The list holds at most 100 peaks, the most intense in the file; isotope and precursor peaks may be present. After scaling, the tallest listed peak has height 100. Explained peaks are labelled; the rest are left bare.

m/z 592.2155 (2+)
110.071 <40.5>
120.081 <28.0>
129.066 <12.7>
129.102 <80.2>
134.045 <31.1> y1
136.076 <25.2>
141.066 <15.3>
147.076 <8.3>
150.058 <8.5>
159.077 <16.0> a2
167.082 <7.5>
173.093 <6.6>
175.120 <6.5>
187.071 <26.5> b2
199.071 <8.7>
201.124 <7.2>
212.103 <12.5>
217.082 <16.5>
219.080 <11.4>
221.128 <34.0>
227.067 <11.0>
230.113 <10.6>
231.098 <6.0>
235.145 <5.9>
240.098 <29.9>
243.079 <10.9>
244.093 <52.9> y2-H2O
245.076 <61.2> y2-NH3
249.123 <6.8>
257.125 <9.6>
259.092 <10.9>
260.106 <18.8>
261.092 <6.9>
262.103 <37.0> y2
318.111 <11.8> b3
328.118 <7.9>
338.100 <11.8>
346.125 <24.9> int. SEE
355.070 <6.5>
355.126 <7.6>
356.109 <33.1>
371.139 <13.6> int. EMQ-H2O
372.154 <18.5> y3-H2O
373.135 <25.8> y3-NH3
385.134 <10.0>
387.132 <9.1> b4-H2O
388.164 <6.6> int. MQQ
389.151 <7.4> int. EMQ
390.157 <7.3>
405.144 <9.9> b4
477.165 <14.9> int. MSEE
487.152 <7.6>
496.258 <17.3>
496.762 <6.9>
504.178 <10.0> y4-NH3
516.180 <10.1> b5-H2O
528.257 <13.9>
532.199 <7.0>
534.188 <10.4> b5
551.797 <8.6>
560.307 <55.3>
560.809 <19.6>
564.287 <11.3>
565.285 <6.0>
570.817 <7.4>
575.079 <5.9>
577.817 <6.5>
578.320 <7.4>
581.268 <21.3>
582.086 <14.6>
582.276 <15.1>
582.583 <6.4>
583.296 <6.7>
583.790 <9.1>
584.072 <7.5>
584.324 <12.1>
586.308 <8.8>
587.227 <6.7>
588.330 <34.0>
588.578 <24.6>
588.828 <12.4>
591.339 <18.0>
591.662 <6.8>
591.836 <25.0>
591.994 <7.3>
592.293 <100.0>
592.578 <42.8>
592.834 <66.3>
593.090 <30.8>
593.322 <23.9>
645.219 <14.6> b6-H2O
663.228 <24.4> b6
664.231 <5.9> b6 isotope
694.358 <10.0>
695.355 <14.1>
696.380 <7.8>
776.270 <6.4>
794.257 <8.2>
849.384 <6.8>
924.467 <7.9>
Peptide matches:
#1 ADMSEEMQQD (high, 99%)
Mods: none
Precursor mass error: -0.4 ppm
Share of listed intensity explained: 26%
Bond coverage: 7 of 9
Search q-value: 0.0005
Taxon: Homo sapiens
Observed mass: 1182.416 Da

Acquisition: Organisms in this study: Escherichia coli and Homo sapiens. Recorded for this sample: strain: A549; material: cells. Data were acquired on peptides that had not been treated with a protease. These are HCD spectra acquired on Orbitrap Exploris 480.